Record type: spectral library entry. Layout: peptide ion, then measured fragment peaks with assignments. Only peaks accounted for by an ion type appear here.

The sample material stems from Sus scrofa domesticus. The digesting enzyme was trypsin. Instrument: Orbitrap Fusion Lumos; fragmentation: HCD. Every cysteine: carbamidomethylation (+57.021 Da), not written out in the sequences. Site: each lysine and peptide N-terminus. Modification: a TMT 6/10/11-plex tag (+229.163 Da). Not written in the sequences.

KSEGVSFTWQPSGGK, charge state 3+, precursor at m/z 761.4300
120.081, 9 "imm(F)" / 159.091, 33 "imm(W)" / 230.170, 100 "whole tag" / 376.275, 35 "y1" / 402.254, 9 "b3++" / 430.765, 17 "b4++" / 433.297, 10 "y2" / 480.300, 24 "b5++"
490.319, 29 "y3" / 514.810, 16 "b6-H2O++" / 523.816, 54 "b6++" / 577.350, 43 "y4" / 587.428, 13 "b1" / 588.344, 11 "b7-H2O++" / 597.350, 27 "b7++" / 638.868, 25 "b8-H2O++"
647.874, 16 "b8++" / 674.403, 88 "y5" / 785.435, 17 "y6-NH3" / 860.523, 13 "b4" / 931.596, 16 "a5" / 959.591, 15 "b5" / 1046.622, 16 "b6"
Estimated probability: 99%